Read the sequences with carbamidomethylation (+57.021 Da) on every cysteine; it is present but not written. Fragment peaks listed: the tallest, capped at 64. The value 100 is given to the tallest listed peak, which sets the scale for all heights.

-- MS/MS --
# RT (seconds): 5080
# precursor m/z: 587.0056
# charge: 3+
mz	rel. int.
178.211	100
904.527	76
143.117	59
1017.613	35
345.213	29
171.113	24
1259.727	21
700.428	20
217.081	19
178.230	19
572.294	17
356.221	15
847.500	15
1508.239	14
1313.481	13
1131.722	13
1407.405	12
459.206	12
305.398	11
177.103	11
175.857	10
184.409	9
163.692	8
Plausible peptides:
1) AVSELELLGFIK[+114.0429]PTK	secure
Mass error: +1.3 ppm
Matched intensity: 55%
Bond coverage: 7 of 14
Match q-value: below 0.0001
From protein: Origin recognition complex subunit 3 (ORC3, Q9UBD5)
Residues: 683-697
Taxon: Homo sapiens
Precursor neutral mass: 1757.995 Da
Residues whose order the peaks leave open: A1-V2, S3-L5, E6-L7, I11-K12, P13-K15
Assignments: 143.117 is a2+, 171.113 is b2+, 217.081 is int. SE, 345.213 is y3+, 459.206 is int. SELE, 700.428 is y5+, 847.500 is y6+, 904.527 is y7+, 1017.613 is y8+, 1259.727 is y10+

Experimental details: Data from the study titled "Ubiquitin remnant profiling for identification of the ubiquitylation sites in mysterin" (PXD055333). Species: Homo sapiens. The sample: strain: HEK293T; material: cells; genotype: mysterin RING finger mutant (H4014N) overexpression; extract: K-ε-GG ubiquitin remnant peptide enrichment. The protein sample was treated with trypsin for digestion. The mass spectrometer used was Orbitrap Fusion Lumos, with HCD as the fragmentation method.